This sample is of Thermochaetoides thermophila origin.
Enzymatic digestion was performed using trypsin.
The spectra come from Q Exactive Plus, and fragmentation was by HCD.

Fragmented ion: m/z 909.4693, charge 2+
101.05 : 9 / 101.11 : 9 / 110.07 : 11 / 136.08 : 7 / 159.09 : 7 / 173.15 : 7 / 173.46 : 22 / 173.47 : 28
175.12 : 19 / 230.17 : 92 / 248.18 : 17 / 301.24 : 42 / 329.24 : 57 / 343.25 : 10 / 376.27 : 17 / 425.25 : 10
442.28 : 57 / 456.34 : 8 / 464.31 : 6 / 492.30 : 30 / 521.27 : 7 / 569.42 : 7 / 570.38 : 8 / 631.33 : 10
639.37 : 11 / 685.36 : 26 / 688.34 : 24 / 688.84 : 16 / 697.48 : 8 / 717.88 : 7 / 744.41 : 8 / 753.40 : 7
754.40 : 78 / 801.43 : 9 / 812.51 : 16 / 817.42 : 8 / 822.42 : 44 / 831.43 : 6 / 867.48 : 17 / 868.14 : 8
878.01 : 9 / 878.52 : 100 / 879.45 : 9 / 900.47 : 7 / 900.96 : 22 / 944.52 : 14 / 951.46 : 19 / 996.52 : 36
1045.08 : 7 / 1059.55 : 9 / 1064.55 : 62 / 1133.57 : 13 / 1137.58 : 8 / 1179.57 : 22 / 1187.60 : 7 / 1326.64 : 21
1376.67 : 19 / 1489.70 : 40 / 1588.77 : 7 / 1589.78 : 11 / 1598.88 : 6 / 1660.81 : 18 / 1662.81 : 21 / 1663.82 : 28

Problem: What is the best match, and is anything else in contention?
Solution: [+229.1629]-VYFDIEHGGEPLGR
ID confidence: 99%
Lower-ranked matches: none in contention

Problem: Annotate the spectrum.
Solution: 175.12 is y1+, 442.28 is y4+, 685.36 is y7+, 822.42 is y8+, 951.46 is y9+, 1064.55 is y10+, 1179.57 is y11+, 1326.64 is y12+, 1489.70 is y13+, 329.24 is b1+, 492.30 is b2+, 639.37 is b3+, 754.40 is b4+, 867.48 is b5+, 996.52 is b6+, 1133.57 is b7+, 1376.67 is b10+, 688.84 is b10++, 425.25 is y4-NH3+, 301.24 is a1+, 464.31 is a2+, 900.47 is prec-H2O++, 900.96 is prec-NH3++, 110.07 is imm. H, 136.08 is imm. Y, 230.17 is whole tag

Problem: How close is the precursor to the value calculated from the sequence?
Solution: The computed m/z is 909.4728; the error is therefore -3.9 ppm.

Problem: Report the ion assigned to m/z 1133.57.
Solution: The ion b7+ gives the peak at m/z 1133.57; it corresponds to the first 7 residues (VYFDIEH), charge 1+.